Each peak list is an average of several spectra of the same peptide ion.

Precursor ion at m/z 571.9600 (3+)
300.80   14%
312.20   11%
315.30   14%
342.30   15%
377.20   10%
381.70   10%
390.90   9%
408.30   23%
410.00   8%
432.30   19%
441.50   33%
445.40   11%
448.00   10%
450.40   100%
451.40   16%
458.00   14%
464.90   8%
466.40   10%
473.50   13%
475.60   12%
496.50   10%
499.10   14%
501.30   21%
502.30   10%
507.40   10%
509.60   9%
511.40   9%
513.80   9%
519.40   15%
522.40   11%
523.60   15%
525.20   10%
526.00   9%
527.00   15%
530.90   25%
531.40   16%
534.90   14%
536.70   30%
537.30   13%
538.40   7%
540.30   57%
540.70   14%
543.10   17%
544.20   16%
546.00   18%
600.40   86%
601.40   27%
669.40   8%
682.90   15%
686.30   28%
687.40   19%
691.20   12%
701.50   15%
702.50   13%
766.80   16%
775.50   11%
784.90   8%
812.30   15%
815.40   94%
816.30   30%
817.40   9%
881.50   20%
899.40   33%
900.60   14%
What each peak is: 315.30 is y3 +PAK | 600.40 is y6 +PST | 899.40 is y9 +PTT | 450.40 is y9++ | 501.30 is b5 | 686.30 is b7 +GQ | 815.40 is b8 +E | 408.30 is b8++ | 507.40 is b10++ +PT | 540.30 is b6-H2O | 669.40 is b7-NH3 | 701.50 is y7 or y14++ | 601.40 is y6 iso1 | 816.30 is b8 iso1 | 900.60 is y9 iso1
Likeliest peptide: KPSSTGQEPTTPSTPAK
Probability: 0.90
Monoisotopic mass: 1712.8581 Da
Share of listed intensity explained: 46%
Bond coverage: 6 of 16
Organism: Schizosaccharomyces pombe
Stretches of unproven order: K1-T5, G6-Q7, P9-T10, P12-T14, P15-K17

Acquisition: Taxonomy: Schizosaccharomyces pombe. The technique used to fragment the peptides was CID. Low-resolution MS/MS; allow 0.5 m/z on fragment masses.